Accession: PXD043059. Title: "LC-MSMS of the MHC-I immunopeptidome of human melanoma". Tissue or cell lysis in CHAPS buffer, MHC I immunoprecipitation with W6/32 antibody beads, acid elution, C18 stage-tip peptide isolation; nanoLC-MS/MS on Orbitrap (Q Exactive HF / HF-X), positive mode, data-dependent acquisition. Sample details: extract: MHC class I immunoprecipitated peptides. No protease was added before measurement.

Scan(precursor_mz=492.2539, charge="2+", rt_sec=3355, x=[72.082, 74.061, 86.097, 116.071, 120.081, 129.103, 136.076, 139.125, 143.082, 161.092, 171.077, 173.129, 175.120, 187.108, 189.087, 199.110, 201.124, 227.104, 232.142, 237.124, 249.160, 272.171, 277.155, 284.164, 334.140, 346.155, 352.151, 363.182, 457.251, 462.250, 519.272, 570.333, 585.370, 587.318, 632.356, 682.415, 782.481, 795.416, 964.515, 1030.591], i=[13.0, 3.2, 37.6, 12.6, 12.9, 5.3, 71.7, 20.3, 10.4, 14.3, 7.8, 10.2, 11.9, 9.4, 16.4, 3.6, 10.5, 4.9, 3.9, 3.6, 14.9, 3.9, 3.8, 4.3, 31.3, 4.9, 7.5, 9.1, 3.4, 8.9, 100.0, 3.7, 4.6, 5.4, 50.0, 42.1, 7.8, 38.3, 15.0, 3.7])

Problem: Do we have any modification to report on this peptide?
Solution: No, there is none to report.

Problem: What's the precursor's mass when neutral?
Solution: 982.493 Da, i.e. (m/z − 1.00728) × 2.

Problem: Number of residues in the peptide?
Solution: Length: 9 residues.

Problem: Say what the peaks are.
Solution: 519.27 is y_5 | 136.08 is Y immonium | 632.36 is y_6 | 795.42 is y_7 | 86.10 is L/I immonium | 334.14 is b_3-H2O | 189.09 is b_2 | 249.16 is internal YL-CO | 161.09 is a_2 | 72.08 is V immonium | 175.12 is y_1 | 363.18 is y_3 | 462.25 is y_4 | 171.08 is b_2-H2O | 352.15 is b_3 | 346.16 is y_3-NH3 | 232.14 is y_2 | 277.16 is internal YL | 74.06 is T immonium

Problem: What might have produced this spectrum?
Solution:
#1 STYLGVMGR, 99%

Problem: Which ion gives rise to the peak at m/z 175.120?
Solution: You are looking at y_1 at m/z 175.120, which corresponds to the last residue (R), charge 1+.